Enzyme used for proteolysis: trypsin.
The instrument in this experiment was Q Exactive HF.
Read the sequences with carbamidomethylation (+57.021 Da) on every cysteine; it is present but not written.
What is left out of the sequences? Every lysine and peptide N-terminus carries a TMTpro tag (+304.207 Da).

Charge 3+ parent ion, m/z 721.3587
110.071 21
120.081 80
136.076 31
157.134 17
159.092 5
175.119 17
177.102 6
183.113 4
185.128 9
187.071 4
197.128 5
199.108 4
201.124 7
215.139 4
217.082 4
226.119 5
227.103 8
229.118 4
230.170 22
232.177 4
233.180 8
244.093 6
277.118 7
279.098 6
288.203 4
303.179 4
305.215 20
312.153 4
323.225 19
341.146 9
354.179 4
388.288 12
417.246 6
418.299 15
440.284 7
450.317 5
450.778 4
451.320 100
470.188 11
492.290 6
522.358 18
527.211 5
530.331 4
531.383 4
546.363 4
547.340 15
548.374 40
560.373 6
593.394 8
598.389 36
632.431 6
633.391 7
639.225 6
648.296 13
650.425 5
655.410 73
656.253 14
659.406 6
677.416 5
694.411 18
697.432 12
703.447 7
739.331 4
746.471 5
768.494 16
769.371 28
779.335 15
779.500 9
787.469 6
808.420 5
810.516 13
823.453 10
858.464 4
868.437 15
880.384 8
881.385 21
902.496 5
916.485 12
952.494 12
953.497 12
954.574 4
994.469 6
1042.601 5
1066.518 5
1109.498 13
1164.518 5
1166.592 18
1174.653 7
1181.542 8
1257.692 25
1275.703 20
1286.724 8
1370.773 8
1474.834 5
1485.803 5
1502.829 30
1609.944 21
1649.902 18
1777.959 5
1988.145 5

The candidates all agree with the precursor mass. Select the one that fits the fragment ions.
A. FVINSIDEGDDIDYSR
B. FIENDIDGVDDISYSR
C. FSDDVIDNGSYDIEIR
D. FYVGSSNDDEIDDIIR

Best fit: C

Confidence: secure, 99%
Peak annotations: y1 = 175.119 | y2 = 288.203 | y3 = 417.246 | y4 = 530.331 | y6 = 808.420 | y9 = 1066.518 | y10 = 1181.542 | b4 = 769.371 | b5 = 868.437 | y10-NH3 = 1164.518 | F immonium = 120.081 | Y immonium = 136.076 | cleaved tag = 305.215